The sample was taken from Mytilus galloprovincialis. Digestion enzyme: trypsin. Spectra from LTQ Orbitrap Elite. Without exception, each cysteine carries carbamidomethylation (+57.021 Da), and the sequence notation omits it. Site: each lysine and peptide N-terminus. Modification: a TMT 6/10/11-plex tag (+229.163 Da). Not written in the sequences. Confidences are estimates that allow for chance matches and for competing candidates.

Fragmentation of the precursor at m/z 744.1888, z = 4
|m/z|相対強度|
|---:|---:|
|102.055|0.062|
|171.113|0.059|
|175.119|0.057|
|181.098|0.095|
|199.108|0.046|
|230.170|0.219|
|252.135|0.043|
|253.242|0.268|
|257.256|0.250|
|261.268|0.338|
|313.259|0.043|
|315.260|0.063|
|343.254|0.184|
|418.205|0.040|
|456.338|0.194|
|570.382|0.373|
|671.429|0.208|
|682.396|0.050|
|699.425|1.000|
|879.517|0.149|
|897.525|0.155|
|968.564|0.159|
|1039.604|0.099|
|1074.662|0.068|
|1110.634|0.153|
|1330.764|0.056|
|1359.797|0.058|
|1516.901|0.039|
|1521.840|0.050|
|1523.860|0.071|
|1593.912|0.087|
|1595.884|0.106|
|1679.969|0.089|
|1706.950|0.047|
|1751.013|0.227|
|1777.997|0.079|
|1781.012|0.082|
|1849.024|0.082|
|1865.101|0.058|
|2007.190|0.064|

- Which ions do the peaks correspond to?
  y1 +R at 175.119; y3^2 +GE at 181.098; y4 +G at 418.205; y11 at 1679.969; y12 +A at 1751.013; b1 +I at 343.254; b2 +I at 456.338; b3 +N at 570.382; b4 +E at 699.425; b6 +PT at 897.525; b7 +A at 968.564; b8 +A at 1039.604; b9 +A at 1110.634; b4-17 at 682.396; b6-18 at 879.517; a1 at 315.260; a4 at 671.429; internal-GL at 171.113; internal-PT at 199.108; imm(E) at 102.055; intact tag at 230.170

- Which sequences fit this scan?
  - IINEPTAAAIAYGLDKKVGGER, probability 99%

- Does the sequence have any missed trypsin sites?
  2 skipped, after K16 and K17.

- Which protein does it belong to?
  HSP70 (HSP70, Q5I2A7), residues 173 to 194; it is shared, with other genes numbering 2.

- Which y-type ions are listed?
  y1, y3, y4, y11 and y12.

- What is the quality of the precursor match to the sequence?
  The theoretical m/z is 744.1890, which gives an error of -0.2 ppm.